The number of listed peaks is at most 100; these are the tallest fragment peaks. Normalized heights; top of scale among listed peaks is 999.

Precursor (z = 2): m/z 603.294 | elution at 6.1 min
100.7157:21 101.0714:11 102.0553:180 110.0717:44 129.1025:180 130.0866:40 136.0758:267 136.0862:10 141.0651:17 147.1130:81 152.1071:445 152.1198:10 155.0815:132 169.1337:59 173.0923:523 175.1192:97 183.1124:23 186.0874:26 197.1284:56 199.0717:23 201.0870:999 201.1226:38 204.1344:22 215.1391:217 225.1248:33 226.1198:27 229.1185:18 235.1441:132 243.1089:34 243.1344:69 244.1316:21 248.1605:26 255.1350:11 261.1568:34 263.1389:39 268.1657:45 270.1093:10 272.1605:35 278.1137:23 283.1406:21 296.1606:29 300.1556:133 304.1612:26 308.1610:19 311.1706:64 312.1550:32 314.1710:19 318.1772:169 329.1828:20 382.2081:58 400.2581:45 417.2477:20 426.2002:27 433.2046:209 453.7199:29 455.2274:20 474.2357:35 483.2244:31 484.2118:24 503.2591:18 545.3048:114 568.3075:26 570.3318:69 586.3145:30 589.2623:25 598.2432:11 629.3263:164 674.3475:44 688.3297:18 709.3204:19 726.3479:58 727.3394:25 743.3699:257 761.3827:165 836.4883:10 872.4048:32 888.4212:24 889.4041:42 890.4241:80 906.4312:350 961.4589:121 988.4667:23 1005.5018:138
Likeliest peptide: AEVYNK[Crotonyl]DGNK, probability 0.90
Calculated monoisotopic mass: 1204.5724 Da
Bonds covered: 8 of 9
Measured neutral mass: 1204.573 Da
Cleavage: one end was not made by the enzyme
Explained peaks:
| m/z | ion |
|---|---|
| 102.0553 | imm E |
| 129.1025 | y1-H2O |
| 130.0866 | y1-NH3 |
| 136.0758 | imm Y |
| 147.1130 | y1 |
| 173.0923 | a2 |
| 201.0870 | b2 |
| 201.1226 | internal EV-CO |
| 229.1185 | internal EV |
| 235.1441 | internal VY-CO |
| 244.1316 | y2-NH3 |
| 261.1568 | y2 |
| 263.1389 | internal VY |
| 272.1605 | a3 |
| 278.1137 | internal YN |
| 300.1556 | b3 |
| 311.1706 | internal NK[Crotonyl] |
| 312.1550 | internal K[Crotonyl]D |
| 318.1772 | y3 |
| 426.2002 | internal NK[Crotonyl]D |
| 433.2046 | y4 |
| 453.7199 | y7²⁺ |
| 474.2357 | internal YNK[Crotonyl] |
| 503.2591 | y8²⁺ |
| 589.2623 | internal YNK[Crotonyl]D |
| 629.3263 | y5 |
| 726.3479 | y6-NH3 |
| 743.3699 | y6 |
| 889.4041 | y7-NH3 |
| 906.4312 | y7 |
| 988.4667 | y8-NH3 |
| 1005.5018 | y8 |

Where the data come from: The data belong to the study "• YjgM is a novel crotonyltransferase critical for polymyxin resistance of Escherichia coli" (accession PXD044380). The sample is from Escherichia coli. Sample details: material: whole-cell protein; genotype: wild type; extract: crotonyl-lysine peptide enrichment. Digestion of the proteins employed trypsin. Fragment spectra were generated by HCD and measured on Q Exactive.